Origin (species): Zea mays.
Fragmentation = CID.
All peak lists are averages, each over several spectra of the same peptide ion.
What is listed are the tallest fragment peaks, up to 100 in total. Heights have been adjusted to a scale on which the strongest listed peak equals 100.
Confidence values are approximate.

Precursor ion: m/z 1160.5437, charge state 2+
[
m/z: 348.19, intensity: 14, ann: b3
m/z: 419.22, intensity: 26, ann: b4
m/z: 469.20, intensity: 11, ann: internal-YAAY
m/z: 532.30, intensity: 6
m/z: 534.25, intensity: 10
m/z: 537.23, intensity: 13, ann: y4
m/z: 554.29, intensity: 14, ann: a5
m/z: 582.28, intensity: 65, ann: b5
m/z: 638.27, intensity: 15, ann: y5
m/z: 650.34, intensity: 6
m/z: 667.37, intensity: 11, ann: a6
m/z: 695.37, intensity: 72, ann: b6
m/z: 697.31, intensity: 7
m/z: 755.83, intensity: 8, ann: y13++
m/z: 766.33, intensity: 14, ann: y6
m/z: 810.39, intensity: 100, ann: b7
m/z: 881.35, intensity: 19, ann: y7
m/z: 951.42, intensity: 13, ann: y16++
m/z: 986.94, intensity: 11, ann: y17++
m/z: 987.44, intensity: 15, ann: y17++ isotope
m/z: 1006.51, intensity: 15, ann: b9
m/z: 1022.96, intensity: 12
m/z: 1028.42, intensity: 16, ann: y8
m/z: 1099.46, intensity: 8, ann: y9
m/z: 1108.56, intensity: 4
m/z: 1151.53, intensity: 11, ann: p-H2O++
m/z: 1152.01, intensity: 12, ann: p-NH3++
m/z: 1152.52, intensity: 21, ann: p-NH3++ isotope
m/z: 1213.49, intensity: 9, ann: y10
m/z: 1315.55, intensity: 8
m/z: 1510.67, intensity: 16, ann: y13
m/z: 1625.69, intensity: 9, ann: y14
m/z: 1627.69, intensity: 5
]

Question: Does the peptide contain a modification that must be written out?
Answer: Reportable modification: yes; oxidation on M18.

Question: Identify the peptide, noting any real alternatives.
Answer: IYAAYIDPVTNAFDQTQM[+15.9949]DK [near certain, 99%]

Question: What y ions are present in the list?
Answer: y4, y5, y6, y7, y8, y9, y10, y13, y14, y16 and y17.

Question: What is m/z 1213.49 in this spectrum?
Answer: mz=1213.49; ion=y10; description=the last 10 residues (NAFDQTQMDK), charge 1+

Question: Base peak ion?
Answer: The signal at m/z 810.39 is annotated b7: the first 7 residues (IYAAYID), charge 1+.